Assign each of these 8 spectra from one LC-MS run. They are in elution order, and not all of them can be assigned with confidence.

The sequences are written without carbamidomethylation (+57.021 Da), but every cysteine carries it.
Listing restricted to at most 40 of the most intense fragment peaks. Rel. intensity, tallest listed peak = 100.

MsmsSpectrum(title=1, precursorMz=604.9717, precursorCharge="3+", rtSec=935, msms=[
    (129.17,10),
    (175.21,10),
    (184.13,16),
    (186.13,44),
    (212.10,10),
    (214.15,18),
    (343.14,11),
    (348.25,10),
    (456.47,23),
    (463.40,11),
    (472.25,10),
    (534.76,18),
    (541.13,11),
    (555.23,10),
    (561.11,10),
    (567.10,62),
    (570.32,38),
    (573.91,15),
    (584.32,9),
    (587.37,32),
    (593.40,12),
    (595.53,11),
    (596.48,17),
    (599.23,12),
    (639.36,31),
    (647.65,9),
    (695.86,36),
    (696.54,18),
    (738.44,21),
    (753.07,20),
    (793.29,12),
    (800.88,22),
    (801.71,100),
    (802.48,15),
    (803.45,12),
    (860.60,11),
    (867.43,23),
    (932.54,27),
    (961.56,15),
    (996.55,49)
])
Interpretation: NPPNPPRDPN(deam)EKPPSR (strong)
Molecular formula: C77H121N25O26
Interpreted peaks: 175.21 is y_1+; 184.13 is a_2+; 212.10 is b_2+; 456.47 is y_4+; 463.40 is y_8++; 534.76 is y_14+++; 567.10 is y_15+++; 584.32 is y_5+; 647.65 is y_11++; 695.86 is y_12++; 753.07 is y_13++; 801.71 is y_14++

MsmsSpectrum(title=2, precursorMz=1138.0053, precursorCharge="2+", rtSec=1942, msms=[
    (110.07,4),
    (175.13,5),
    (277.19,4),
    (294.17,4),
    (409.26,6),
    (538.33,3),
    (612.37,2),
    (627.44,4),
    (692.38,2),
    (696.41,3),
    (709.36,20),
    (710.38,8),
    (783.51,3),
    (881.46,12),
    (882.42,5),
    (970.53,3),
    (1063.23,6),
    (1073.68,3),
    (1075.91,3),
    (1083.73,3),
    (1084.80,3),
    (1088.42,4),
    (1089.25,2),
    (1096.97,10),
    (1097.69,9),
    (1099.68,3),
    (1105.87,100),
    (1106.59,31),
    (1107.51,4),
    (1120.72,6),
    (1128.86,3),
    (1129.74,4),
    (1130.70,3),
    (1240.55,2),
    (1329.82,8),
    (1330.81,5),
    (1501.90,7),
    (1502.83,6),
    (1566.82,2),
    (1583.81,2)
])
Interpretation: HRDQGDGDTEELTELQQM(ox)R with an M+1 precursor (moderate); HRDQGDGDTEELTELQQ(deam)M(ox)R (very weak); HRDQGDGDTEELTELQ(deam)QM(ox)R (very weak)
Either deamidation, or the instrument picked a heavier isotope.
Interpreted peaks (top candidate): 175.13 is y_1+; 277.19 is b_2-NH3+; 294.17 is b_2+; 409.26 is b_3+; 692.38 is b_6-NH3+; 709.36 is b_6+; 710.38 is b_6+ 13C; 881.46 is b_8+; 882.42 is b_8+ 13C; 1240.55 is b_11+; 1566.82 is b_14-NH3+; 1583.81 is b_14+

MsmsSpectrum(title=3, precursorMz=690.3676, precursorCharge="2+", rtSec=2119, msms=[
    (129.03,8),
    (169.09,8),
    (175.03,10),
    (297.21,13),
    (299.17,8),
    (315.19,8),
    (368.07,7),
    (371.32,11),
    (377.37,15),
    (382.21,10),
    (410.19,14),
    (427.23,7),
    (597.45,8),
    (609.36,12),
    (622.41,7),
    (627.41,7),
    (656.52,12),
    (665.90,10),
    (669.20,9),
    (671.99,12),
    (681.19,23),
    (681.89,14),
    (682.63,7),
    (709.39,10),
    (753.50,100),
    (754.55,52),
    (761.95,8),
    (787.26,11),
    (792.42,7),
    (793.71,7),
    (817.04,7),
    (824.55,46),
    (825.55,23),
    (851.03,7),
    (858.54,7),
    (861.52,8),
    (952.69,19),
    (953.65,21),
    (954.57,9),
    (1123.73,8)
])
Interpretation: QGAGLQ(deam)APPSTPVR (weak); Q(deam)GAGLQAPPSTPVR (weak)
Localization is not certain.
Interpreted peaks (top candidate): 169.09 is b_2-NH3+; 297.21 is b_4-NH3+; 371.32 is y_3+; 377.37 is y_7++; 410.19 is b_5-NH3+; 427.23 is b_5+; 609.36 is b_7-H2O+; 627.41 is b_7+; 656.52 is y_6+; 681.19 is precursor-H2O++; 753.50 is y_7+; 754.55 is y_7+ 13C; 824.55 is y_8+; 825.55 is y_8+ 13C; 953.65 is y_9+; 954.57 is y_9+ 13C; 1123.73 is y_11+

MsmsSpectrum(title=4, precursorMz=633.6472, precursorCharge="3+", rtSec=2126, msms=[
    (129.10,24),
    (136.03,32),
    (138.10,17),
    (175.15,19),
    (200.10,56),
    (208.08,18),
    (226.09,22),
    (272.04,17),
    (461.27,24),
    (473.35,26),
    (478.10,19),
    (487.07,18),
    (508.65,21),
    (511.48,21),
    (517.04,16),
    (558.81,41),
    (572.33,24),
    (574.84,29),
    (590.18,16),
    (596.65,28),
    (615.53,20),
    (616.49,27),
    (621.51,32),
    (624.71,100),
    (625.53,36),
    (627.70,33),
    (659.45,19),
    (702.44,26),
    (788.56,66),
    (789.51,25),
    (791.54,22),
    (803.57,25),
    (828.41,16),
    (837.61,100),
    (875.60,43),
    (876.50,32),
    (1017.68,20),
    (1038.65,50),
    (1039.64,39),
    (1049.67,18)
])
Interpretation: QPPN(deam)GYPKPQALESSER (strong)
Molecular formula: C82H127N23O29
Interpreted peaks: 136.03 is imm(Y); 175.15 is y_1+; 208.08 is b_2-H2O+; 226.09 is b_2+; 461.27 is y_4-NH3+; 478.10 is y_4+ or b_5-NH3+; 508.65 is y_9++; 558.81 is y_15+++; 590.18 is b_11++ or y_5-NH3+; 621.51 is y_11++; 627.70 is precursor-H2O+++; 702.44 is b_13-H2O++ or y_6-H2O+; 791.54 is y_7+; 828.41 is y_15-H2O++; 837.61 is y_15++

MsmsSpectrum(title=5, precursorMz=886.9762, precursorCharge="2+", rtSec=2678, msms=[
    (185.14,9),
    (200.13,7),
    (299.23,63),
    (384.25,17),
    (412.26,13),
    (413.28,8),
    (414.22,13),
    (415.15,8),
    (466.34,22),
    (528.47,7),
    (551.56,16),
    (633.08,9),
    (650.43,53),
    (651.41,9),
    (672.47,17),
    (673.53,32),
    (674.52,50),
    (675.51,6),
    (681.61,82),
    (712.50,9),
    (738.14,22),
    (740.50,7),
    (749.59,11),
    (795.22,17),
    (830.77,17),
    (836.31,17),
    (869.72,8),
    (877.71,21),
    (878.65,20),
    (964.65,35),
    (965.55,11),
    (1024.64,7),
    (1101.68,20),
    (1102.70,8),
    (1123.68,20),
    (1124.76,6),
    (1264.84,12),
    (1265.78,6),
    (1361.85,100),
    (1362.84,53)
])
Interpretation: IANLPYHSQVPSPPPR (very strong)
Molecular formula: C81H125N23O22
Interpreted peaks: 185.14 is b_2+; 299.23 is b_3+; 412.26 is b_4+; 466.34 is y_4+; 551.56 is y_10++; 633.08 is y_11++; 650.43 is y_6+; 651.41 is y_6+ 13C; 672.47 is b_6+; 681.61 is y_12++; 738.14 is y_13++; 749.59 is y_7+; 795.22 is y_14++; 830.77 is y_15++; 877.71 is y_8+; 964.65 is y_9+; 965.55 is y_9+ 13C; 1024.64 is b_9+; 1101.68 is y_10+; 1102.70 is y_10+ 13C; 1123.68 is b_10+; 1124.76 is b_10+ 13C; 1264.84 is y_11+; 1265.78 is y_11+ 13C; 1361.85 is y_12+; 1362.84 is y_12+ 13C

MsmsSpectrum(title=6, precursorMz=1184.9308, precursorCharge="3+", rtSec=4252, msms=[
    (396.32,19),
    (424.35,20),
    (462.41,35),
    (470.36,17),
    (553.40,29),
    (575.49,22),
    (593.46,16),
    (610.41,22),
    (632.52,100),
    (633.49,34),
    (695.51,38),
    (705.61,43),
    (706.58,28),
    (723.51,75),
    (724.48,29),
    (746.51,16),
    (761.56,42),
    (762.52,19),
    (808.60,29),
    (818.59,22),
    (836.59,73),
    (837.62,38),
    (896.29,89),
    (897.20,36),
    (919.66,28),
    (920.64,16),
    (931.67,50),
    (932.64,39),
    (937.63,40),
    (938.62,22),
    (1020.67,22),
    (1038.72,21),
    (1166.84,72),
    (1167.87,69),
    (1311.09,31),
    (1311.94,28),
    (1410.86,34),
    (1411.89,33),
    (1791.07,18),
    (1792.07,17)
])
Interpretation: LGAPSSFSGQPSTPFAASAPPSVPQPVKDSGTAASPR with an M+1 precursor (weak)
Interpreted peaks: 593.46 is y_12++; 746.51 is y_8+; 896.29 is y_18++; 931.67 is y_19++; 1311.09 is y_27++; 1410.86 is y_14+; 1411.89 is y_14+ 13C; 1791.07 is y_18+; 1792.07 is y_18+ 13C

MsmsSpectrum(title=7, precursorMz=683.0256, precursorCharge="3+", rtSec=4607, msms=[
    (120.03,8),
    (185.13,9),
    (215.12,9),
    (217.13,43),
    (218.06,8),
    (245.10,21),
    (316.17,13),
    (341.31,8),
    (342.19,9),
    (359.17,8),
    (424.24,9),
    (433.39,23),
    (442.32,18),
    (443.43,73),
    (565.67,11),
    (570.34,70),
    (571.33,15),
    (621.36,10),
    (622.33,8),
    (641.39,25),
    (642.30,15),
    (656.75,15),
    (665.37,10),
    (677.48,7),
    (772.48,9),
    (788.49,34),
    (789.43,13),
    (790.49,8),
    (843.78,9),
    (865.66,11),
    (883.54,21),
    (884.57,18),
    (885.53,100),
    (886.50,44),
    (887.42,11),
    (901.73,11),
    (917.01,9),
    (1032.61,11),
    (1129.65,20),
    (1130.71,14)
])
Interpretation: LVQTAKPM(ox)SGTQGDLAVGTR with an M+1 precursor (weak)
Interpreted peaks: 185.13 is a_2+; 217.13 is y_4++; 316.17 is y_3-NH3+; 341.31 is b_3+; 424.24 is b_4-H2O+; 442.32 is b_4+; 443.43 is b_8++; 565.67 is b_11++; 641.39 is b_6+; 772.48 is b_15++; 788.49 is y_8+; 789.43 is y_8+ 13C; 885.53 is b_8+; 886.50 is b_8+ 13C

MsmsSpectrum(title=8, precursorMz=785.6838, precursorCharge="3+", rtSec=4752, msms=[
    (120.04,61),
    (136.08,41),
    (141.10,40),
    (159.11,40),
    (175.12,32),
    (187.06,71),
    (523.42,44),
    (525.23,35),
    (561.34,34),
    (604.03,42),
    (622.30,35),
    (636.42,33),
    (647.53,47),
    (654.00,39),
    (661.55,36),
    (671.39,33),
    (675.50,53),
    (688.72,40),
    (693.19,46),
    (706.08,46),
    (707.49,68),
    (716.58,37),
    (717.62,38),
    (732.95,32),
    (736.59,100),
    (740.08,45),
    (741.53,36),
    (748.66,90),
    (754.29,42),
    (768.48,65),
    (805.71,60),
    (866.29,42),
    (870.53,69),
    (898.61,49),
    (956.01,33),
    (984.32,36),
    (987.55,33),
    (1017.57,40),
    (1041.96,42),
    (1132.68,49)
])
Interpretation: ADSN(deam)GDGEISFEDFYAIM(ox)TKK (strong)
Molecular formula: C102H151N23O39S
Interpreted peaks: 120.04 is imm(F); 136.08 is imm(Y); 159.11 is a_2+; 187.06 is b_2+; 523.42 is y_4+; 561.34 is b_6+; 636.42 is y_5+; 707.49 is y_6+; 748.66 is y_12++; 870.53 is y_7+; 984.32 is y_17++; 1017.57 is y_8+; 1041.96 is y_18++; 1132.68 is y_9+

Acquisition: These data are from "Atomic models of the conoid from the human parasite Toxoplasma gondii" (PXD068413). Sample from Toxoplasma gondii. The proteins were cleaved with trypsin. Acquisition was done on Orbitrap Eclipse. Expect fragment mass errors of up to 0.5 m/z.